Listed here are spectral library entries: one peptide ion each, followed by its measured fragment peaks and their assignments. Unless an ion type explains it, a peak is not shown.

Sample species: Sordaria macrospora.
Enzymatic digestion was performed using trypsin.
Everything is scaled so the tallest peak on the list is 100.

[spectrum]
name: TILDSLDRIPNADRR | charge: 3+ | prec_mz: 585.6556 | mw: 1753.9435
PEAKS
(157.108,1%) <y1-H2O>,(175.119,24%) <y1>,(187.144,100%) <a2>,(215.139,24%) <b2>,(229.118,1%) <internal LD>,(313.209,2%) <y2-H2O>,(314.193,1%) <y2-NH3>,(316.150,1%) <internal LDS>,(331.220,23%) <y2>,(364.694,2%) <y6^2+>,
(499.286,4%) <y8^2+>,(514.277,4%) <y13^3+>,(551.973,2%) <y14^3+>,(656.857,8%) <y11^2+>,(710.363,1%) <y6-H2O>,(711.355,1%) <y6-NH3>,(728.374,2%) <y6>,(770.914,18%) <y13^2+>,(914.499,2%) <b8>,(979.551,8%) <y8-H2O>,
(1294.700,18%) <y11-H2O>,(1409.725,19%) <y12-H2O>,(1424.743,4%) <b13>,(1427.733,12%) <y12>,(1522.807,50%) <y13-H2O>
Match probability: 99%

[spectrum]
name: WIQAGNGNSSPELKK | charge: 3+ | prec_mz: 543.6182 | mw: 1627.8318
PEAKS
(129.066,4%) <internal AG>,(129.102,32%) <y1-H2O>,(130.086,9%) <y1-NH3>,(147.113,12%) <y1>,(159.092,48%) <immonium W>,(227.102,13%) <internal PE>,(242.149,8%) <internal IQ>,(242.186,11%) <internal LK>,(257.197,2%) <y2-H2O>,(272.175,100%) <a2>,
(275.208,18%) <y2>,(300.170,17%) <b2>,(340.186,11%) <internal PEL>,(343.136,10%) <internal GNGN>,(388.292,14%) <y3>,(428.228,5%) <b3>,(468.280,8%) <internal PELK>,(482.236,3%) <b4-NH3>,(539.263,3%) <b5-NH3>,(592.802,2%) <y12-NH3^2+>,
(596.371,2%) <y5-H2O>,(614.386,56%) <y5>,(701.421,18%) <y6>,(710.325,3%) <b7-NH3>,(788.452,29%) <y7>,(902.487,10%) <y8>,(959.507,11%) <y9>,(1113.562,3%) <y11-NH3>,(1130.578,12%) <y11>,(1201.615,7%) <y12>
Match probability: 99%

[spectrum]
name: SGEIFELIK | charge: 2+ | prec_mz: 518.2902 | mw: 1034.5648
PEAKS
(84.045,14%) <immonium E-H2O>,(84.081,18%) <immonium K-NH3>,(86.097,100%) <immonium L/I>,(102.055,38%) <immonium E>,(117.066,21%) <a2>,(120.081,17%) <immonium F>,(129.102,27%) <y1-H2O>,(130.086,11%) <y1-NH3>,(145.061,48%) <b2>,(147.113,22%) <y1>,
(159.076,4%) <internal GE-CO>,(187.071,13%) <internal GE>,(199.180,5%) <internal LI-CO>,(215.139,8%) <internal EI-CO>,(225.124,3%) <internal EI-H2O>,(227.176,3%) <internal LI>,(233.165,5%) <internal IF-CO>,(243.133,8%) <internal EI>,(246.108,6%) <a3>,(256.093,5%) <b3-H2O>,
(260.197,16%) <y2>,(261.160,6%) <internal IF>,(274.103,48%) <b3>,(277.117,19%) <internal FE>,(300.156,3%) <internal GEI>,(359.193,4%) <a4>,(373.280,16%) <y3>,(387.189,3%) <b4>,(390.202,39%) <internal EIF>,(466.267,3%) <y8-NH3^2+>,
(502.324,17%) <y4>,(503.286,12%) <internal IFEL>,(649.392,56%) <y5>,(762.475,38%) <y6>,(873.507,3%) <y7-H2O>,(891.510,9%) <y7>,(948.548,5%) <y8>
Match probability: 99%

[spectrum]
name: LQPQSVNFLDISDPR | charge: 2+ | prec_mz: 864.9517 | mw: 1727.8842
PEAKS
(120.079,2%) <immonium F>,(175.119,5%) <y1>,(198.124,3%) <internal QP-CO>,(225.124,4%) <b2-NH3>,(226.118,12%) <internal QP>,(242.150,10%) <b2>,(255.144,1%) <y2-NH3>,(272.171,100%) <y2>,(313.150,5%) <internal PQS>,(587.311,4%) <y5>,
(702.339,5%) <y6>,(744.367,1%) <y13^2+>,(815.422,6%) <y7>,(962.484,5%) <y8>,(1076.530,7%) <y9>,(1175.599,2%) <y10>,(1262.631,5%) <y11>,(1487.730,4%) <y13>
Match probability: 99%

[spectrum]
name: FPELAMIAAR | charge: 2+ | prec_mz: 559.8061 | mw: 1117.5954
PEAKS
(86.097,3%) <immonium L/I>,(102.055,4%) <immonium E>,(120.081,38%) <immonium F>,(175.119,12%) <y1>,(185.129,1%) <internal LA>,(199.108,26%) <internal PE-CO>,(217.134,32%) <a2>,(227.103,55%) <internal PE>,(229.129,2%) <y2-NH3>,(245.129,26%) <b2>,
(246.156,4%) <y2>,(300.166,3%) <y3-NH3>,(314.171,1%) <internal ELA>,(316.168,2%) <internal LAM>,(317.193,15%) <y3>,(340.187,26%) <internal PEL>,(346.179,1%) <a3>,(356.159,4%) <b3-H2O>,(374.171,19%) <b3>,(387.208,1%) <internal AMIA>,
(411.223,8%) <internal PELA>,(430.277,22%) <y4>,(445.211,1%) <internal ELAM>,(459.263,8%) <a4>,(477.265,3%) <y9-H2O^2+>,(486.271,37%) <y9^2+>,(487.252,5%) <b4>,(632.355,100%) <y6>,(745.440,94%) <y7>,(856.469,9%) <y8-H2O>,
(874.482,93%) <y8>,(971.531,22%) <y9>
Match probability: 99%